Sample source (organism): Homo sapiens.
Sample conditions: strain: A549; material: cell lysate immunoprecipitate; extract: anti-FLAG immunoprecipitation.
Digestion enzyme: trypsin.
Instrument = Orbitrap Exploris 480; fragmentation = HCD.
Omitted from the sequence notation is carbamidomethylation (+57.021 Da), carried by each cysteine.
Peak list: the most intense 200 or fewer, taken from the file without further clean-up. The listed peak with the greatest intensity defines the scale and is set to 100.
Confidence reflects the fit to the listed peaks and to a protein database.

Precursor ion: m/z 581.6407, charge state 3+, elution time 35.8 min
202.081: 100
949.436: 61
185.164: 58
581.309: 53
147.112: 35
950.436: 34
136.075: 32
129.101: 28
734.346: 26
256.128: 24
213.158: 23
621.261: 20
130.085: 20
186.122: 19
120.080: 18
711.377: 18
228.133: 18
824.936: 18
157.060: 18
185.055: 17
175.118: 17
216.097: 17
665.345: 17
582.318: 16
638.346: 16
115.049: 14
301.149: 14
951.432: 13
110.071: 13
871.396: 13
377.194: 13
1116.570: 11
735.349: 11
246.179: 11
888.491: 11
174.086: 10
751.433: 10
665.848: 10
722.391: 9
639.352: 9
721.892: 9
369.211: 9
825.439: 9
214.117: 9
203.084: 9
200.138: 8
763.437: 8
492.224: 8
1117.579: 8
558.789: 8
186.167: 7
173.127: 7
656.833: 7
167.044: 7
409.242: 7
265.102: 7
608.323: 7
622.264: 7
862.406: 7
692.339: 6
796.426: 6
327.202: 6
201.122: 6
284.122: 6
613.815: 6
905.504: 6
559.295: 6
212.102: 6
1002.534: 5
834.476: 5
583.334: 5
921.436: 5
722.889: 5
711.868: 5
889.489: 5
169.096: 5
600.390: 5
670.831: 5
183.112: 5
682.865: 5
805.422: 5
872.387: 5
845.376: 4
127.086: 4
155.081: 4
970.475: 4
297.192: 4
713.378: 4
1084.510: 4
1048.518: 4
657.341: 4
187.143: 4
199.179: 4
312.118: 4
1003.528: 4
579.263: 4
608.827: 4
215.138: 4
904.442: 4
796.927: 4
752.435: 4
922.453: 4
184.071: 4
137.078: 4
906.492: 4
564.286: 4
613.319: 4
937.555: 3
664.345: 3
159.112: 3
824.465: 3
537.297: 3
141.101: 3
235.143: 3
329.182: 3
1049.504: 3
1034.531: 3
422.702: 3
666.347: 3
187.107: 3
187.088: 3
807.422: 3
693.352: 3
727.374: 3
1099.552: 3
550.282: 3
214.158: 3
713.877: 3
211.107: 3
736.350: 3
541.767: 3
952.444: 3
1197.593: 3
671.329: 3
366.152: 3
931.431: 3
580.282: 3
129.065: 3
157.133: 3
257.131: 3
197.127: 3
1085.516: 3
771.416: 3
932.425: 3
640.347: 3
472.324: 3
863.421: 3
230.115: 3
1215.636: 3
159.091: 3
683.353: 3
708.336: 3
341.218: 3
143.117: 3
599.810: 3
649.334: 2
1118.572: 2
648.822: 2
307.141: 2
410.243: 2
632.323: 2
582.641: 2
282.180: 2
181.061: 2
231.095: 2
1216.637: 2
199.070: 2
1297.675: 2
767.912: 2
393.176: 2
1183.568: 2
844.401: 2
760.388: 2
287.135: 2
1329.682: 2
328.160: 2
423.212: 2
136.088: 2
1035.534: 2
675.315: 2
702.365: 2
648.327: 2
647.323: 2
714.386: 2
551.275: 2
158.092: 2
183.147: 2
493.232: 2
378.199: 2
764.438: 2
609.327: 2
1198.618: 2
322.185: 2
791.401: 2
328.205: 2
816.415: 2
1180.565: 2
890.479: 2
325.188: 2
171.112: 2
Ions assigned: 147.112 = y1 +K, 246.179 = y2 +V, 409.242 = y3 +Y, 537.297 = y4 +Q, 638.346 = y5 +T, 751.433 = y6 +I, 888.491 = y7 +H, 1002.534 = y8 +N, 1116.570 = y9 +N, 558.789 = y9^2, 1215.636 = y10 +V, 608.323 = y10^2, 1329.682 = y11 +N, 665.345 = y11^2, 721.892 = y12^2 +L, 771.416 = y13^2 +V, 202.081 = b2 +SN, 301.149 = b3 +V, 129.101 = y1-18, 130.085 = y1-17, 1099.552 = y9-17, 550.282 = y9-17^2, 1198.618 = y10-17, 599.810 = y10-17^2, 656.833 = y11-17^2, 713.378 = y12-17^2, 184.071 = b2-18, 185.055 = b2-17, 284.122 = b3-17, 174.086 = a2, 327.202 = internal NVL, 328.160 = internal NVN, 366.152 = internal NNH, 393.176 = internal TQY, 110.071 = immonium H, 136.075 = immonium Y, 137.078 = immonium Y M+1, 203.084 = b2 M+1, 328.205 = internal NVL M+1, 410.243 = y3 M+1, 559.295 = y9^2 M+1, 608.827 = y10^2 M+1, 609.327 = y10^2 M+2, 639.352 = y5 M+1, 657.341 = y11-17^2 M+1, 665.848 = y11^2 M+1, 666.347 = y11^2 M+2, 713.877 = y12-17^2 M+1, 722.391 = y12^2 M+1, 722.889 = y12^2 M+2, 752.435 = y6 M+1, 889.489 = y7 M+1, 1117.579 = y9 M+1, 1216.637 = y10 M+1
Peptide: SNVLNVNNHITQYVK
Assignment confidence: almost certain
Chemical formula: C76H123N23O24
Matched intensity: 35%
Backbone bonds with an ion: 13 of 14
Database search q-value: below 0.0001
Protein match: Kinesin-like protein KIF18A (KIF18A, Q8NI77)
Position in protein: 361-375
Organism: Homo sapiens
Observed mass: 1741.900 Da
Residues whose order the peaks leave open: S1-N2